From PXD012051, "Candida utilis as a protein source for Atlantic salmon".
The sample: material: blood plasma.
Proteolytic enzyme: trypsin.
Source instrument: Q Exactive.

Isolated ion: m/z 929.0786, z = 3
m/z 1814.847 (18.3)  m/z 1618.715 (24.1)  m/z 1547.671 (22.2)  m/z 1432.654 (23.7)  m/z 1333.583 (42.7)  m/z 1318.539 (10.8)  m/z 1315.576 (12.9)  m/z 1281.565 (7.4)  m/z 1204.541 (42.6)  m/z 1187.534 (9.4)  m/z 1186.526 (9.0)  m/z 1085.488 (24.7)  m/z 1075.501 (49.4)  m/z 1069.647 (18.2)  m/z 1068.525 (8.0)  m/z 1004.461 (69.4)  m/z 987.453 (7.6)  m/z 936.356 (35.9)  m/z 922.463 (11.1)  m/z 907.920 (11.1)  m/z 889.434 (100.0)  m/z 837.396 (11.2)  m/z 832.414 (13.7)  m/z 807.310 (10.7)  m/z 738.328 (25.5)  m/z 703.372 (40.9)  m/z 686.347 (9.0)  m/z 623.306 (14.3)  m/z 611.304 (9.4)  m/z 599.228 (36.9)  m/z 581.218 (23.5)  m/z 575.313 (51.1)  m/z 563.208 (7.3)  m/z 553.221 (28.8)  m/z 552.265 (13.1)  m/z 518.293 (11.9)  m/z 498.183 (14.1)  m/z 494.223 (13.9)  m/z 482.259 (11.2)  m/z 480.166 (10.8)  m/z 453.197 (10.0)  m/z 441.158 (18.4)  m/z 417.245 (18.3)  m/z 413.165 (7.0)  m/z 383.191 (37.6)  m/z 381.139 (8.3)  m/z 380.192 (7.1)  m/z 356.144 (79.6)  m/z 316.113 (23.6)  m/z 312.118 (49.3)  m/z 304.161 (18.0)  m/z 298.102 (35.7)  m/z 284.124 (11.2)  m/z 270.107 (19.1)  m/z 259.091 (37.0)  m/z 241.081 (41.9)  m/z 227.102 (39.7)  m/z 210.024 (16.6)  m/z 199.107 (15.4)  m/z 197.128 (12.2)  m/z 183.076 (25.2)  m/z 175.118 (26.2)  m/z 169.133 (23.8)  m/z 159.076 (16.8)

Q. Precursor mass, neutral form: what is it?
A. Evaluating 3 × (m/z − 1.00728) gives 2784.214 Da.

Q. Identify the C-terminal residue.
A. That is arginine (R).

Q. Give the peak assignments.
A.
y1+ +R: 175.118
y2+ +E: 304.161
y3+ +L: 417.245
y4+ +T: 518.293
y5+ +G: 575.313
y6+ +Q: 703.372
y7+ +E: 832.414
y8+ +G: 889.434
y9+ +D: 1004.461
y10+ +A: 1075.501
y11+ +E: 1204.541
y12+ +E: 1333.583
y13+ +V: 1432.654
y14+ +D: 1547.671
y15+ +A: 1618.715
y17+ +PV: 1814.847
y17++: 907.920
y20++ +PEE: 1085.488
y6-NH3+: 686.347
y9-NH3++: 494.223
y11-H2O+: 1186.526
y12-H2O+: 1315.576
b2-NH3+: 183.076
b3-NH3+: 312.118
b4-NH3+: 441.158
b5-NH3+: 498.183
b6-NH3+: 599.228
internal GT: 159.076
internal PV-CO: 169.133
internal PV: 197.128
internal TP: 199.107
internal PE: 227.102
internal EE-H2O: 241.081
internal EE: 259.091
internal EEG-H2O: 298.102
internal EEG: 316.113
internal PEE: 356.144
internal PVAD: 383.191
internal PEEP: 453.197
internal PVADV: 482.259
internal PEEPV: 552.265
internal PVADVE: 611.304
internal PEEPVA: 623.306
y11-H2O+ 13C: 1187.534

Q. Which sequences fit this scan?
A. QAEEGTPEEPVADVEEADGEQGTLER
Match probability: 99%

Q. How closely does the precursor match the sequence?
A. Theory gives m/z 929.0809; the error is then -2.5 ppm.

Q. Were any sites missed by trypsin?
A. The peptide contains none.

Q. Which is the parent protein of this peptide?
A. Apolipoprotein C-II (LOC106605686, A0A1S3RXS9), residues 95 to 120.

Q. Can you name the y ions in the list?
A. y1, y2, y3, y4, y5, y6, y7, y8, y9, y10, y11, y12, y13, y14, y15, y17 and y20.